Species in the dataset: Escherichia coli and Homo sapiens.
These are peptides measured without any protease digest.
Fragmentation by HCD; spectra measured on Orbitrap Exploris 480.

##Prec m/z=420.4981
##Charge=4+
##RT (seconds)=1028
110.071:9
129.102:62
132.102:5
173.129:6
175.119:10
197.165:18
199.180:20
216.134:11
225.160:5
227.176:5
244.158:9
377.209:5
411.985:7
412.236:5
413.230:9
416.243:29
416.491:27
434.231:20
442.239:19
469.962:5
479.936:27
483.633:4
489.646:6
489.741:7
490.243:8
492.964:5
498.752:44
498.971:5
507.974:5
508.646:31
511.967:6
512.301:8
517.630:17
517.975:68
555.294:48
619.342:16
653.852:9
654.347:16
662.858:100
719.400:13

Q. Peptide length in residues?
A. Its length is 14 residues.

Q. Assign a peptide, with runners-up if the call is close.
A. KIISKIENHEGVRR
Probability correct: 0.99

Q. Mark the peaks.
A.
110.07 Imm-H
175.12 y1
199.18 int. II-CO
216.13 int. SK
225.16 b2-NH3
227.18 int. II
244.16 y4 2+
377.21 y6 2+
413.23 y10 3+
416.24 parent-NH3 4+
416.49 parent-NH3 4+ isotope
434.23 y7 2+
442.24 y11 3+
479.94 y12 3+
490.24 y8-NH3 2+
498.75 y8 2+
517.63 y13 3+
555.29 y9 2+
619.34 y10 2+
653.85 y11-H2O 2+
654.35 y11-NH3 2+
662.86 y11 2+
719.40 y12 2+

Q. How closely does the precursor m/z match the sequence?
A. The deviation from the calculated m/z of 420.4982 is -0.3 ppm.

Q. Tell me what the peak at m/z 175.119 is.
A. The m/z 175.119 peak is y1, meaning the last residue (R), charge 1+.

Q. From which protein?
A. Pyruvate kinase PKM (PKM, P14618, Homo sapiens), residues 266 to 279.

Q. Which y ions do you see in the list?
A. y1, y4, y6, y7, y8, y9, y10, y11, y12 and y13.